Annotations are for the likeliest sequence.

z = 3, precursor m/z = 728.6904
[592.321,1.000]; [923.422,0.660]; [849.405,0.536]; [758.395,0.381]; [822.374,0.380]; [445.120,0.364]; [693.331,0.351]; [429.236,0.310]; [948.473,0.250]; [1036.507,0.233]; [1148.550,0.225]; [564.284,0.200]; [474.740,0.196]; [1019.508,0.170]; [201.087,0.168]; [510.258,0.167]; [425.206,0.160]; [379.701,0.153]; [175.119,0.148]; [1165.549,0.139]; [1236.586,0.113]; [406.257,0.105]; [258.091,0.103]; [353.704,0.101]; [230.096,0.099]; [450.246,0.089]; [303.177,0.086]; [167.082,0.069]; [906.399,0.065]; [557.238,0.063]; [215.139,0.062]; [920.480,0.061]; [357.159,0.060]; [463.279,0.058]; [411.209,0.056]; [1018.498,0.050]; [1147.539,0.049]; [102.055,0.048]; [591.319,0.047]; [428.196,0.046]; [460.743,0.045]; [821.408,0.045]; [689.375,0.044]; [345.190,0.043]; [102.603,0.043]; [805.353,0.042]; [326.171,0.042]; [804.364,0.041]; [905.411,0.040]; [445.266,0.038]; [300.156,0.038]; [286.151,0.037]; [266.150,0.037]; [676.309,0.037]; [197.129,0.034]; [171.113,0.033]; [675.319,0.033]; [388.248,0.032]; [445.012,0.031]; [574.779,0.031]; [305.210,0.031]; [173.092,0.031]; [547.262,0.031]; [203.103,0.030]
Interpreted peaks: y1 +R = 175.119, y2 +Q = 303.177, y3 +F = 450.246, y4 +N = 564.284, y5 +E = 693.331, y6 +E = 822.374, y7 +T = 923.422, y8 +L = 1036.507, y9 +E = 1165.549, y10 +A = 1236.586, b1 +(itraq8)-T = 406.257, b2 +G = 463.279, b3 +E = 592.321, b4 +P = 689.375, b5 +C(cam) = 849.405, b6 +V = 948.473, b7 +A = 1019.508, b8 +E = 1148.550, y2-NH3 = 286.151, y4-NH3 = 547.262, y5-H2O = 675.319, y5-NH3 = 676.309, y6-H2O = 804.364, y6-NH3 = 805.353, y7-H2O = 905.411, y7-NH3 = 906.399, y8-H2O = 1018.498, y9-H2O = 1147.539, b2-H2O = 445.266, a5 = 821.408, a6 = 920.480, VA internal = 171.113, AE-CO internal = 173.092, LT-H2O internal = 197.129, AE internal = 201.087, LT internal = 215.139, PC(cam)-CO internal = 230.096, PC(cam) internal = 258.091, VAE internal = 300.156, PC(cam)V internal = 357.159, PC(cam)VA internal = 428.196, PC(cam)VAE internal = 557.238, E immonium = 102.055, cleaved tag = 305.210
Candidates:
#1 (itraq8)-TGEPC(cam)VAELTEENFQR, probability 0.99
Elemental formula: C85[13C]7H146N25[15N]O33S | Monoisotopic mass: 2183.0472 Da | Precursor mass error: +1.0 ppm | Share of listed intensity explained: 73% | Bond coverage: 15 of 15 | Protein: ELKS/Rab6-interacting/CAST family member 1 (Erc1, Q811U3)

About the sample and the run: The analysed material came from Rattus rattus. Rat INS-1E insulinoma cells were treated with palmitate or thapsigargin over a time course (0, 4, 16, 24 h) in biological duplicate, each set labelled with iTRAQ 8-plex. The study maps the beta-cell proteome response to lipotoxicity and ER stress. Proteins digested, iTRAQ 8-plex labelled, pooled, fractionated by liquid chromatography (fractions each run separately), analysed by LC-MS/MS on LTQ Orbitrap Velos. Sample details: material: INS-1E insulinoma cells; strain: INS-1E. Protease for the digest: trypsin. The peptide ions were fragmented by HCD; the mass spectrometer was LTQ Orbitrap Velos.